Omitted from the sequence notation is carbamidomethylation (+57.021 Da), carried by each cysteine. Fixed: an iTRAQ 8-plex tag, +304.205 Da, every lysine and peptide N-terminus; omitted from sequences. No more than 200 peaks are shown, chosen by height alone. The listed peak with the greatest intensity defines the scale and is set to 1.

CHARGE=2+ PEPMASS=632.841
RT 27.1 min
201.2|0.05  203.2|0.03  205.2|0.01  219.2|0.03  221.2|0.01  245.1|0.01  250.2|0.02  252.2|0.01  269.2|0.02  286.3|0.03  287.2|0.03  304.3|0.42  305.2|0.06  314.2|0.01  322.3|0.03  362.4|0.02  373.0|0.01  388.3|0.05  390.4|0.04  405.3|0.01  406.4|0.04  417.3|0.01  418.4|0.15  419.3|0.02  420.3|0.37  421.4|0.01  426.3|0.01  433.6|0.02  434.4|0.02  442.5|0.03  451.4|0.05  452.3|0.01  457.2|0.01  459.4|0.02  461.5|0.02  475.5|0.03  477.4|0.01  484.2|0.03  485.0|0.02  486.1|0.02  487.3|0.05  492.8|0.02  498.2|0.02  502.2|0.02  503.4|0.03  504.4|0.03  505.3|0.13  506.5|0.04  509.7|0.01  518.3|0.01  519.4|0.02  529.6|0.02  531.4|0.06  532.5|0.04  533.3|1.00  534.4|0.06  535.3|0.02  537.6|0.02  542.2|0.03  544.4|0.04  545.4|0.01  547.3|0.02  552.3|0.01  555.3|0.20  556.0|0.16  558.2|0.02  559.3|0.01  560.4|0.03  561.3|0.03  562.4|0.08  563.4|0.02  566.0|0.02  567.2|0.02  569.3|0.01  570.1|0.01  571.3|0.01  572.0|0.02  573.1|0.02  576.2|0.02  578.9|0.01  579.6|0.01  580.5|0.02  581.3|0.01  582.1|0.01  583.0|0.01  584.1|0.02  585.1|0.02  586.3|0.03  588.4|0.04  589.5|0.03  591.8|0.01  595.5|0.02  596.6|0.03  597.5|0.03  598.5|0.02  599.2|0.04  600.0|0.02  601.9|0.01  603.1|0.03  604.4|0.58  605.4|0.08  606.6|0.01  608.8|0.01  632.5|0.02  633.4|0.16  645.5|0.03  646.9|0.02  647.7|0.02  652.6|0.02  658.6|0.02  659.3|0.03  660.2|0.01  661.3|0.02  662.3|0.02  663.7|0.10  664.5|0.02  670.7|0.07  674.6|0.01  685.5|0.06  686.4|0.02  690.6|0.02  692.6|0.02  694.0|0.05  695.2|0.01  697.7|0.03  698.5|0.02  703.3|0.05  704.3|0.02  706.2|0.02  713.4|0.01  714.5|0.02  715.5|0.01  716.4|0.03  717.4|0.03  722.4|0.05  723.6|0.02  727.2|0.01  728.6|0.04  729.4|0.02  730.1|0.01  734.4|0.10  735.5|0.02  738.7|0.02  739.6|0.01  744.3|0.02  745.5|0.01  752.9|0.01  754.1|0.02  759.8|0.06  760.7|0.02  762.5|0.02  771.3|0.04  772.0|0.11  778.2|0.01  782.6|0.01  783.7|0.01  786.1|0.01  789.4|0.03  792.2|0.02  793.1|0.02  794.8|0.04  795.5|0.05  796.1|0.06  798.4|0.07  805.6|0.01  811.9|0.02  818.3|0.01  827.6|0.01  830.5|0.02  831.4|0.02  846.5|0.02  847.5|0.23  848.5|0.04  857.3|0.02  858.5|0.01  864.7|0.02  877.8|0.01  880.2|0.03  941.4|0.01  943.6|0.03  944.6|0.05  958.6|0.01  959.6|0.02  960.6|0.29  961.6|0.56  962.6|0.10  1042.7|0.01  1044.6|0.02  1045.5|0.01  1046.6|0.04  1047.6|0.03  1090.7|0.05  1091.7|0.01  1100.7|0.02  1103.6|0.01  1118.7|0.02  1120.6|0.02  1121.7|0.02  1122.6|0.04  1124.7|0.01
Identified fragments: 304.3 y(2), 734.4 y(6), 847.5 y(7), 418.4 b(1), 531.4 b(2), 645.5 b(3), 846.5 b(5), 961.6 b(6), 1090.7 b(7), 716.4 y(6)-H2O, 943.6 b(6)-H2O, 944.6 b(6)-NH3, 390.4 a(1), 503.4 a(2), 735.5 y(6) 13C, 848.5 y(7) 13C, 962.6 b(6) 13C, 1091.7 b(7) 13C
Best match: LLNNSDER, 99%
Mods: only the fixed ones
Theoretical neutral mass: 1263.6726 Da
Share of listed intensity explained: 22%
Observed mass: 1263.667 Da
Order taken from the database: N4-S5

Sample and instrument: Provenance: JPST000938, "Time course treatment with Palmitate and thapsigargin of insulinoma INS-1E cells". Organism(s): Rattus rattus. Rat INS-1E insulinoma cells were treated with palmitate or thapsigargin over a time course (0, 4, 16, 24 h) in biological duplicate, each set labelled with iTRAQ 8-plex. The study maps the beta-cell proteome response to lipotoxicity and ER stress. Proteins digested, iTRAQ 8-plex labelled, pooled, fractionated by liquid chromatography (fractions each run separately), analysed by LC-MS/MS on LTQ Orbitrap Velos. Peptides were generated by digestion with trypsin. MS instrument: LTQ Orbitrap Velos | fragmentation: CID. Fragments were measured at unit resolution, so match them within 0.5 m/z.